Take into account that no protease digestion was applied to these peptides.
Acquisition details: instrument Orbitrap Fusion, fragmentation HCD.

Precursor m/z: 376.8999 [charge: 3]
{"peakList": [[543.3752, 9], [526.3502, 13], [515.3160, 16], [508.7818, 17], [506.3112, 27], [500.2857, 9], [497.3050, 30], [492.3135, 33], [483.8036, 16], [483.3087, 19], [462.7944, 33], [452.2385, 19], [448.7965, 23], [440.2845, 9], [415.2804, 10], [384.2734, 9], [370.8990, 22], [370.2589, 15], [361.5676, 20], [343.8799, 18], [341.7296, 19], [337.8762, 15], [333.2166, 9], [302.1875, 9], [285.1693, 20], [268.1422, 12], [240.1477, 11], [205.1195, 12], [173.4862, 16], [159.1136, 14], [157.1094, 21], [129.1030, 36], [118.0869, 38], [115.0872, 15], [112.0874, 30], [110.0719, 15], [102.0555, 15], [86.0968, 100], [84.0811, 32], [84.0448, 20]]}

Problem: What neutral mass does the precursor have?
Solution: 1127.678 Da, which is the difference m/z − 1.00728 multiplied by 3.

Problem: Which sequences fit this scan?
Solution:
* RQLKRLESV (confidence 0.99)

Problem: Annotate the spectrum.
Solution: 84.0448 imm E-18, 84.0811 imm K-17, 86.0968 imm L/I, 102.0555 imm E, 112.0874 imm R-17, 118.0869 y1, 205.1195 y2, 268.1422 b2-17, 285.1693 b2, 333.2166 b5-17^2, 341.7296 b5^2, 370.2589 a3, 370.8990 precursor-18^3, 462.7944 b7^2, 497.3050 b8-18^2, 506.3112 b8^2, 526.3502 b4

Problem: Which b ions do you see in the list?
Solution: b2, b4, b5, b7 and b8.

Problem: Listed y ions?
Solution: y1 and y2.

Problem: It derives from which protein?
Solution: ATP-binding cassette sub-family C member 3 (ABCC3, O15438), residues 1134 to 1142; it is shared, with other genes numbering 1.

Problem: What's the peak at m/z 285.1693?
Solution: m/z 285.1693 is b2: the first 2 residues (RQ), charge 1+.